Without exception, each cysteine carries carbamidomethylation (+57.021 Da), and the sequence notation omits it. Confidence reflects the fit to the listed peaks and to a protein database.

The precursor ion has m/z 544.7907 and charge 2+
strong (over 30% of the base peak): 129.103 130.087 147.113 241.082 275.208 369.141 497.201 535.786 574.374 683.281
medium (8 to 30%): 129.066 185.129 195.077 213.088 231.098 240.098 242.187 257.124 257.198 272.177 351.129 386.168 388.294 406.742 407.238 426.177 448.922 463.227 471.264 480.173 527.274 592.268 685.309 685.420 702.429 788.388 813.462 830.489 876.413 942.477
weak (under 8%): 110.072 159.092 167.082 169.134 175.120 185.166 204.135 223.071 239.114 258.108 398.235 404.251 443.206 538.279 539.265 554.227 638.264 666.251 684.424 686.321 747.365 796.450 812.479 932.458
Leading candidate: EEQQWIKK
Confidence in the match: high
Modified residues: none
Calculated mass: 1087.5662 Da
Mass error: +0.6 ppm
Bond coverage: 6 of 7
Protein: Collectin-12 (COLEC12, Q5KU26)
Taxon: Homo sapiens
Measured neutral mass: 1087.567 Da
Order taken from the database: none
Annotation: y1 +K 147.113; y2 +K 275.208; y3 +I 388.294; y4 +W 574.374; y5 +Q 702.429; y6 +Q 830.489; b7 942.477; y1-H2O 129.103; y1-NH3 130.087; y2-H2O 257.198; y6-NH3 813.462; y6-NH3++ 407.238; y7-H2O++ 471.264; b2-H2O 241.082; b3-H2O 369.141; b4-H2O 497.201; b5-H2O 683.281; b7-NH3++ 463.227; a2 231.098; precursor-H2O++ 535.786; internal-EQ-H2O 240.098; internal-IK 242.187; internal-QQ 257.124; internal-EQ 258.108; internal-EQQ 386.168; internal-QQW 443.206; imm(W) 159.092

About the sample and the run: The sample was sourced from Homo sapiens. The proteins were cleaved with trypsin. Method used for fragmentation: HCD.